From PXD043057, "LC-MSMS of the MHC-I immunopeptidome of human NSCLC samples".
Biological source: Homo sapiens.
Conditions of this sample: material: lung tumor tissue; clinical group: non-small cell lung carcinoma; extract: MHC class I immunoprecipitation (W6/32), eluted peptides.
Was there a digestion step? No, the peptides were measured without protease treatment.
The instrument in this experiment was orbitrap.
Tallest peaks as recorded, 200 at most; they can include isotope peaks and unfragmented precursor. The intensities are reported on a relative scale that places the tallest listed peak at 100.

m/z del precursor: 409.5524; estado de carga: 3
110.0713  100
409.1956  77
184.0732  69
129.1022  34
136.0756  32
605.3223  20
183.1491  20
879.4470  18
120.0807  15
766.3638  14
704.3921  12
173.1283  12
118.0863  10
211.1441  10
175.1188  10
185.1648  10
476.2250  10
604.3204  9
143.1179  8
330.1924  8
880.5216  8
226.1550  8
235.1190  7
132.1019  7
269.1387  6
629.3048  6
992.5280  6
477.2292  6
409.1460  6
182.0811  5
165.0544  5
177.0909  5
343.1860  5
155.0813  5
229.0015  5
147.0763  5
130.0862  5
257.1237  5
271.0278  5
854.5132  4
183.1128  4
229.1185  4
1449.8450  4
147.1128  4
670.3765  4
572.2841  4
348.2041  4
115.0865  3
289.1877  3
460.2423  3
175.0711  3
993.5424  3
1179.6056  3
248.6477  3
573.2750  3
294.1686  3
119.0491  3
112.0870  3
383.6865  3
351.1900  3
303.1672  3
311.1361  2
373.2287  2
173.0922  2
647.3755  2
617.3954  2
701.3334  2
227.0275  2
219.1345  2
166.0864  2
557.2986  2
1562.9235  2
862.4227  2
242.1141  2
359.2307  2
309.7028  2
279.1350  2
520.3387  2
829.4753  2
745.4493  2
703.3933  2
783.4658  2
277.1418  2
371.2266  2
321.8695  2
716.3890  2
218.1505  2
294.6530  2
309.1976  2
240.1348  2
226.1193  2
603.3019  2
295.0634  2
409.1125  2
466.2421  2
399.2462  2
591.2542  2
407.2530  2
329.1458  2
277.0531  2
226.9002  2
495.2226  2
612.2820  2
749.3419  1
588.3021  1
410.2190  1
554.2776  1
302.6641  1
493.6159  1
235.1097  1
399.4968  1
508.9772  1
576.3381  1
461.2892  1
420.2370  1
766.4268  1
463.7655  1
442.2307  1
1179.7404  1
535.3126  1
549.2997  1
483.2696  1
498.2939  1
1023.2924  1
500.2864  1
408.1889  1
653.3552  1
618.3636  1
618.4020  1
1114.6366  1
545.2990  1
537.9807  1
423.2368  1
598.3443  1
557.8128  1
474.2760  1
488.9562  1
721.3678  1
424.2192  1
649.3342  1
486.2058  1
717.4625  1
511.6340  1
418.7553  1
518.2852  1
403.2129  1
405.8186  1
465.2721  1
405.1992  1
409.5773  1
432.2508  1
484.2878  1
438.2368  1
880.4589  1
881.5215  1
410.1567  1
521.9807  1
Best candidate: HPLLHRQYY
Match probability: 0.99
Close rivals: none in contention
Modifications: none; Elemental formula: C58H83N17O13; Calculated mass: 1225.6356 Da; Error: -0.2 ppm; Matched intensity: 27%; Backbone bonds with an ion: 6 of 8; Protein's organism: Homo sapiens; Order taken from the database: R6-Y8
Assignments:
mz,ion
110.0713,Imm-H
112.0870,Imm-R-17
136.0756,Imm-Y
182.0811,y1
235.1190,b2
330.1924,b3-18
348.2041,b3
383.6865,y5(2+)
407.2530,int LHR
461.2892,b4
520.3387,int LLHR
535.3126,int LHRQ
545.2990,y8(2+)
598.3443,b5
612.2820,y4-17
629.3048,y4
745.4493,int PLLHRQ
749.3419,y5-17
766.3638,y5
862.4227,y6-17
879.4470,y6
992.5280,y7